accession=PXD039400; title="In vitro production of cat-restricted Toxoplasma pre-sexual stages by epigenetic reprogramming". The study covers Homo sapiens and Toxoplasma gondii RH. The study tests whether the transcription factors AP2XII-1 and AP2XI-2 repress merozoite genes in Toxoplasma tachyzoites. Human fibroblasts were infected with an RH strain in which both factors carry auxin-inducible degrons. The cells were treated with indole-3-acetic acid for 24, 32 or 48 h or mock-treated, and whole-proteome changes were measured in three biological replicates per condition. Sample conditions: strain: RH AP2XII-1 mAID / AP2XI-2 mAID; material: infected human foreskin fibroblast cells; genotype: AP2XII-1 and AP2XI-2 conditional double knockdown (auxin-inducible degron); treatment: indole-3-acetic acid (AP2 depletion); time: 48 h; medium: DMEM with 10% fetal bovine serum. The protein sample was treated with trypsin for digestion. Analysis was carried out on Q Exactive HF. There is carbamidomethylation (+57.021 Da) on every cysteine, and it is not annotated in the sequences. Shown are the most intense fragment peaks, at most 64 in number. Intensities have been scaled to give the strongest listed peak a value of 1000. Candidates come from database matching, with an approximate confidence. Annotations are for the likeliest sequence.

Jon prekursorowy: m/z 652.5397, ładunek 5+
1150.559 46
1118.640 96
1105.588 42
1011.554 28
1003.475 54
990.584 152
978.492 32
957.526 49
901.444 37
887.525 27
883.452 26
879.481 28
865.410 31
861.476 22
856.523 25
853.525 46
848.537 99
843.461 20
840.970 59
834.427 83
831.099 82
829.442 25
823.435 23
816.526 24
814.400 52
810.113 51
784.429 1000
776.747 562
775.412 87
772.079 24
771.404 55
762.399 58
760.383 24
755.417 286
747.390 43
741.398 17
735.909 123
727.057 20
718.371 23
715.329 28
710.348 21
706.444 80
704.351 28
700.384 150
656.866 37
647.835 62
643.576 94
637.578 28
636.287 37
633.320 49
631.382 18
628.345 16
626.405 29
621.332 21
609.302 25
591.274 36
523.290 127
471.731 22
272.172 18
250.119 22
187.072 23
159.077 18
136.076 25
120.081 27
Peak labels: 120.081 [imm(F)], 159.077 [a2], 187.072 [b2], 272.172 [y2], 523.290 [y14 3+], 626.405 [y5], 628.345 [y10 2+], 656.866 [y11 2+], 700.384 [y12 2+], 735.909 [y13 2+], 775.412 [y14-H2O 2+], 784.429 [y14 2+], 840.970 [y15 2+], 853.525 [y7], 990.584 [y8], 1118.640 [y9]
Top hit: GEEGVEMTLDKEFLLPASGHQHVQLQIPR, 90%
PTMs: none
Chemical formula: C143H228N40O45S
Theoretical neutral mass: 3257.6503 Da
Precursor mass error: +3.6 ppm
Share of listed intensity explained: 43%
Cleavages seen: 12 of 28
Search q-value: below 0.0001
Organism: Toxoplasma gondii